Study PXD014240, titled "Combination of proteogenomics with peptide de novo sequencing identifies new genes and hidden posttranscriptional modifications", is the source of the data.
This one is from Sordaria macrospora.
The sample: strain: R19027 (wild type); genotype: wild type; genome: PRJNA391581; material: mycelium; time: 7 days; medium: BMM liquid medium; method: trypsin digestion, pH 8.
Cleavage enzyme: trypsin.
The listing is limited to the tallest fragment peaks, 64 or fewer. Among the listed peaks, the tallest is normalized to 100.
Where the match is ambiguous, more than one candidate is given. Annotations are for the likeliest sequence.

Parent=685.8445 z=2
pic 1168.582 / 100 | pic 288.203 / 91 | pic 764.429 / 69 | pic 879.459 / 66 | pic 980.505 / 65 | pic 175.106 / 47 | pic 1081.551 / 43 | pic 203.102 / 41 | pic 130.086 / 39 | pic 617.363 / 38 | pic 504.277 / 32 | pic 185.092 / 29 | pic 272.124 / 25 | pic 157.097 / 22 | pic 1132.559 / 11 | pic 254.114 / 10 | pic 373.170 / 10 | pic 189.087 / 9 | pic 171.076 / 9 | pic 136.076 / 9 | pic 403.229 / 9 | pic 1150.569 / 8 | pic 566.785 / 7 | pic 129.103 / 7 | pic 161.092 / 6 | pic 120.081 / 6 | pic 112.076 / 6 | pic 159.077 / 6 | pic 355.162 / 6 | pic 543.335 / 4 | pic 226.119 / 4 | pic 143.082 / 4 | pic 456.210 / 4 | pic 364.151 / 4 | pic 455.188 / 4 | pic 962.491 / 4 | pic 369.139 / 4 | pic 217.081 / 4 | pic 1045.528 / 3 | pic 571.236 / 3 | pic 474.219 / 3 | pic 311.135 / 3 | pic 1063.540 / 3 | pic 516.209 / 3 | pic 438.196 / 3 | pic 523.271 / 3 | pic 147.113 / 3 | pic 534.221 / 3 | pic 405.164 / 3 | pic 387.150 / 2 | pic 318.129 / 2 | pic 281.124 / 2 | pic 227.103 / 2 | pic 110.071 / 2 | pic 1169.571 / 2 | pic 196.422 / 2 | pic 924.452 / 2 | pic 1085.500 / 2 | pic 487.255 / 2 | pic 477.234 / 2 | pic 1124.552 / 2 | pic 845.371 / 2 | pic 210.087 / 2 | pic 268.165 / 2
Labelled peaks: 288.203 y(2) +LR, 403.229 y(3) +D, 504.277 y(4) +T, 617.363 y(5) +I, 764.429 y(6) +F, 879.459 y(7) +D, 980.505 y(8) +T, 1081.551 y(9) +T, 1168.582 y(10) +S, 203.102 b(2) +TT, 487.255 y(4)-NH3, 962.491 y(8)-H2O, 1063.540 y(9)-H2O, 1150.569 y(10)-H2O, 185.092 b(2)-H2O, 272.124 b(3)-H2O, 373.170 b(4)-H2O, 474.219 b(5)-H2O, 175.106 a(2), 161.092 int(TS-CO), 171.076 int(TS-H2O), 189.087 int(TS), 217.081 int(TD), 318.129 int(TTD), 364.151 int(TDF), 405.164 int(STTD), 477.234 int(TDFI), 120.081 immonium F
Putative IDs:
1) TTSTTDFITDLR - 99%
Modified residues: none
Mass error: +1.4 ppm
Matched intensity: 79%
Bond coverage: 9 of 11
Protein: glucokinase (SMACR_01265, A0A8S8ZXR2)
Protein's organism: Sordaria macrospora
Measured neutral mass: 1369.674 Da
Order taken from the database: L11-R12